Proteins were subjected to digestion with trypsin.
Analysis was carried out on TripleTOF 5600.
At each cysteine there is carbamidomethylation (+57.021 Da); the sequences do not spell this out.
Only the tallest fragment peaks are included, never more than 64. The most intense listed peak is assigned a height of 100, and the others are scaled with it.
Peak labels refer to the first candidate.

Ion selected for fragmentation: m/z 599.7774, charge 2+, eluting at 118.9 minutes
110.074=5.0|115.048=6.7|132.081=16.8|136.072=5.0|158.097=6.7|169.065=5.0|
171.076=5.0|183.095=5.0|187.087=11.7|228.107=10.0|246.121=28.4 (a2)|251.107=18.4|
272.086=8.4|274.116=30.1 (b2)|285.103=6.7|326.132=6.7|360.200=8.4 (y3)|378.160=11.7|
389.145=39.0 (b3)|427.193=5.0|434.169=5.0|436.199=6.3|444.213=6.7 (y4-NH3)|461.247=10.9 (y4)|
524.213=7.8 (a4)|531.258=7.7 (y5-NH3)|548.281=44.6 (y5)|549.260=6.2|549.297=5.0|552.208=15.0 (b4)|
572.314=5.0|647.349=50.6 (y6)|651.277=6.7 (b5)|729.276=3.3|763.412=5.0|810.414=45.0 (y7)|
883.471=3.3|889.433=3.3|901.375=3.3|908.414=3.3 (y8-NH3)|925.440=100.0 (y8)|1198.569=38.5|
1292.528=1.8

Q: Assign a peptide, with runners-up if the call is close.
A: SWDYVSTGQR
Confidence: 0.99
Runners-up: none found

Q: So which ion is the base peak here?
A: m/z 925.440, ion y8, the last 8 residues (DYVSTGQR), charge 1+.

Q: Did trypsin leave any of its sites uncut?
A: No missed sites.